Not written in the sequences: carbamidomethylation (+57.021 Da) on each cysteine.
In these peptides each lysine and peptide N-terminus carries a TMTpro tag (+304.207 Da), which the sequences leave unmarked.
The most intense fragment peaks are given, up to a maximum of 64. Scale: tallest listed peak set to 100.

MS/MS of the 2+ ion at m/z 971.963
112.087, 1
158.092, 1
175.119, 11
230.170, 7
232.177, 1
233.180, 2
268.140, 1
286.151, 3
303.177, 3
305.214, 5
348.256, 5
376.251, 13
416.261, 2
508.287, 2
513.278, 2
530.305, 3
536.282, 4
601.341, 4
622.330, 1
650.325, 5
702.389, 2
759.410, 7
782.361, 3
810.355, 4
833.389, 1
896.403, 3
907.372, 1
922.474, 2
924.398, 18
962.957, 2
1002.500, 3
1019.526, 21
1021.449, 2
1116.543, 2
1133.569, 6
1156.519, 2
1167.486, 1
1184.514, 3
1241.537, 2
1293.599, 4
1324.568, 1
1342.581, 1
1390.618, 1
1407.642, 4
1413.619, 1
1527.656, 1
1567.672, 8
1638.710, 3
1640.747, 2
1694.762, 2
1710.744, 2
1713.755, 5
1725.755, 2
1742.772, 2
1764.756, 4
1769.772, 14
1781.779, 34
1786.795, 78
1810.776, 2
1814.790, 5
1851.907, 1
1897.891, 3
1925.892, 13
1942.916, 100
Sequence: ACNCNPYGTANLQR - 0.99
Mods: only the fixed ones
Theoretical neutral mass: 1941.9110 Da
Share of listed intensity explained: 60%
Backbone bonds with an ion: 13 of 13
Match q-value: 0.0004
Protein's organism: Python bivittatus
Observed mass: 1941.911 Da
Identified fragments: immonium R-NH3 at 112.087, y1-NH3 at 158.092, y1 at 175.119, y2-NH3 at 286.151, y2 at 303.177, whole tag at 305.214, a1 at 348.256, b1 at 376.251, y3 at 416.261, a2 at 508.287, y4-NH3 at 513.278, y4 at 530.305, b2 at 536.282, y5 at 601.341, a3 at 622.330, b3 at 650.325, y6 at 702.389, y7 at 759.410, a4 at 782.361, b4 at 810.355, a5 at 896.403, b5-NH3 at 907.372, y8 at 922.474, b5 at 924.398, precursor-H2O++ at 962.957, y9-NH3 at 1002.500, y9 at 1019.526, b6 at 1021.449, y10-NH3 at 1116.543, y10 at 1133.569, a7 at 1156.519, b7-NH3 at 1167.486, b7 at 1184.514, b8 at 1241.537, y11 at 1293.599, b9-H2O at 1324.568, b9 at 1342.581, y12-NH3 at 1390.618, y12 at 1407.642, b10 at 1413.619, b11 at 1527.656, y13 at 1567.672, b12 at 1640.747, precursor at 1942.916

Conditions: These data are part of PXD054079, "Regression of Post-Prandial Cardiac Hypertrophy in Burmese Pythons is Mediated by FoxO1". The sample analysed here came from Python bivittatus. Sample conditions: material: heart ventricle tissue; mixed: pooled feeding timepoints (TMT multiplex). The proteins were cleaved with trypsin. Recorded on Q Exactive HF-X. Multiply charged fragments may be listed at their singly charged m/z, since the data were charge-deconvoluted.